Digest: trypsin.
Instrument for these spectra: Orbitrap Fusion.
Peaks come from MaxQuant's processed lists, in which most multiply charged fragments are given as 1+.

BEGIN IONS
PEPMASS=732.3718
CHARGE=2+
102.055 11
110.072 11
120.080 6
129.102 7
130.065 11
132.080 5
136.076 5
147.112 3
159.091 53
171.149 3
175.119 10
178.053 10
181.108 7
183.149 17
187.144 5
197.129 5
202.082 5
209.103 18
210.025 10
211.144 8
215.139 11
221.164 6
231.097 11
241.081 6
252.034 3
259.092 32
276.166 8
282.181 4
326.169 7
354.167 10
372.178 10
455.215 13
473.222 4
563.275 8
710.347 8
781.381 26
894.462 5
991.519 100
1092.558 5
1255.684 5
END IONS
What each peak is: y1 = 175.119 | y2 = 276.166 | y5 = 563.275 | y6 = 710.347 | y7 = 781.381 | y8 = 894.462 | y9 = 991.519 | y10 = 1092.558 | b2 = 259.092 | b3 = 372.178 | b4 = 473.222 | b2-H2O = 241.081 | b3-H2O = 354.167 | b4-H2O = 455.215 | a1 = 102.055 | a2 = 231.097 | PI-CO internal = 183.149 | LT-CO internal = 187.144 | LT-H2O internal = 197.129 | PI internal = 211.144 | LT internal = 215.139 | PIA internal = 282.181 | immonium F = 120.080
Peptide call: EELTPIAFSAETR 0.99
Elemental formula: C64H102N16O23
Theoretical neutral mass: 1462.7304 Da
Precursor error: -0.9 ppm
Share of listed intensity explained: 65%
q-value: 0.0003